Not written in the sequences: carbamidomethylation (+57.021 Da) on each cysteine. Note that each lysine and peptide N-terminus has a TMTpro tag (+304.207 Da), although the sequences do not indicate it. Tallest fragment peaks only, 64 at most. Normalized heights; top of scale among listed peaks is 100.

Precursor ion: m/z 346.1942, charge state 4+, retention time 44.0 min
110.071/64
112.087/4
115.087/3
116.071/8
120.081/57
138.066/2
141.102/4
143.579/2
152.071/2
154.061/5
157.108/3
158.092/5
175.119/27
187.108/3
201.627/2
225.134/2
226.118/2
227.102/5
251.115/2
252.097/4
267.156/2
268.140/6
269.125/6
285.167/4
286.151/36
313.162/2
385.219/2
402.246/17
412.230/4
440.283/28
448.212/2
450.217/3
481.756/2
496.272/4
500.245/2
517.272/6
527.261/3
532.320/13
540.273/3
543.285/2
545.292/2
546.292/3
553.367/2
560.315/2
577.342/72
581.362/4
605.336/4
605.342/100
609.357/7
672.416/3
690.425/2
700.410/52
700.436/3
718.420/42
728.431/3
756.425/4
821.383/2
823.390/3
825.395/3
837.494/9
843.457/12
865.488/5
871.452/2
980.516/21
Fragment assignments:
- 110.07: immonium H
- 112.09: immonium R-NH3
- 120.08: immonium F
- 143.58: y2-NH3++
- 157.11: y1-H2O
- 158.09: y1-NH3
- 175.12: y1
- 201.63: y3++
- 285.17: y2-H2O
- 286.15: y2-NH3
- 385.22: y3-NH3
- 402.25: y3
- 481.76: b5-H2O++
- 500.25: y4-NH3
- 517.27: y4
- 577.34: a2
- 605.34: b2
- 690.43: a3
- 700.41: b3-H2O
- 718.42: b3
- 837.49: a4
- 865.49: b4
- 980.52: b5
Peptide: HYLFDVQR (98%)
PTMs: only the fixed ones | Calculated mass: 1380.7475 Da | From protein: ATP synthase peripheral stalk subunit b, mitochondrial (Atp5pb, P19511) | Species: Rattus norvegicus

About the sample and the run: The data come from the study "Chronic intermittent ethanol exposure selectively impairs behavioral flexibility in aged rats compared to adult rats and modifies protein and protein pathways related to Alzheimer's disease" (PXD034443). The sample comes from Rattus norvegicus. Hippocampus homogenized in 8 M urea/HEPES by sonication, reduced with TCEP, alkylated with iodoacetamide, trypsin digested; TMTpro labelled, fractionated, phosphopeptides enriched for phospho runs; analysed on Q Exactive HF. The sample: material: hippocampus; time: young adult (8 weeks old at start); tmt mix: ethanol gavage and water gavage rats; fraction: 9. The protease used was trypsin. Recorded on Q Exactive HF.